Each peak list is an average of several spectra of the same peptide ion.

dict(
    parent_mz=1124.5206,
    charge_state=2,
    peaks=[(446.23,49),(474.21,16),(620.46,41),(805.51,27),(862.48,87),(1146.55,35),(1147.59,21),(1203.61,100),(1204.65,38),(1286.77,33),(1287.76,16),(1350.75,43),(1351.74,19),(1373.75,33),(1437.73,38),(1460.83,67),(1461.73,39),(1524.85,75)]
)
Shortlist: {"FSGGFDISSFGGVQGGQTM(ox)QPK": 0.90}
Calculated monoisotopic mass: 2247.0266 Da
Order not fixed by the main ion series: F1-I7, G12-Q14, G16-Q17, T18-K22
Assignments:
| m/z | ion |
|---|---|
| 1203.61 | y12 |
| 862.48 | y8 |
| 1524.85 | y15 |
| 1350.75 | y13 |
| 620.46 | y5 |
| 1204.65 | y12 iso1 |
| 1437.73 | y14 |
| 1146.55 | y11 |
| 805.51 | y7 |
| 1147.59 | y11 iso1 |
| 1351.74 | y13 iso1 |

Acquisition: The sample is from Zea mays. The peptide ions were fragmented by HCD. Fragment tolerance: 0.5 m/z.